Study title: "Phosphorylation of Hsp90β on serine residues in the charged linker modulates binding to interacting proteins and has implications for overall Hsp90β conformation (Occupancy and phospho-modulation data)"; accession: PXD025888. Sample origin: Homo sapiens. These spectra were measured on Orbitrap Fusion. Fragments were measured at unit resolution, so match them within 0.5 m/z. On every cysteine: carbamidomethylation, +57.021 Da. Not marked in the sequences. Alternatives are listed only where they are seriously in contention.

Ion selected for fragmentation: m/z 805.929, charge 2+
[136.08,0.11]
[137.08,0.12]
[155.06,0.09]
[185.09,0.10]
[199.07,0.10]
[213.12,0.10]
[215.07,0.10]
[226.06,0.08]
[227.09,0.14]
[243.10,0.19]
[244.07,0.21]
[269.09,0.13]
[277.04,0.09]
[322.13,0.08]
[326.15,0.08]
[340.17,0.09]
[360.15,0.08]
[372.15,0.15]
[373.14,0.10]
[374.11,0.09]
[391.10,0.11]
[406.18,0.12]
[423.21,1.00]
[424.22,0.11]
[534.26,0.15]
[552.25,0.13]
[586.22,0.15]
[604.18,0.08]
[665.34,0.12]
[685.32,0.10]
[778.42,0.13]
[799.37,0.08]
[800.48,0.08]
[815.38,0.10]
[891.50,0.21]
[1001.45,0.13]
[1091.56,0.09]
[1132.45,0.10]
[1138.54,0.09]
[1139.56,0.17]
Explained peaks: y1-H2O = 137.08, y1 = 155.06, b2-H2O = 226.06, b2-NH3 = 227.09, b2 = 244.07, y2 = 269.09, y3 = 326.15, b3 = 391.10, y4-NH3 = 406.18, y4 = 423.21, y4 isotope = 424.22, y5-H2O = 534.26, y5 = 552.25, b5-NH3 = 604.18, y6 = 665.34, y7 = 778.42, b7-H2O = 815.38, y8 = 891.50, y10 = 1091.56
Candidate peptides:
1. QDFETVLLLEPGNK[Label:13C(6)15N(2)] (0.99)
Intensity explained: 58%
Backbone bonds with an ion: 11 of 13
Source protein: RNA polymerase II-associated protein 3 (RPAP3, Q9H6T3)
Organism: Homo sapiens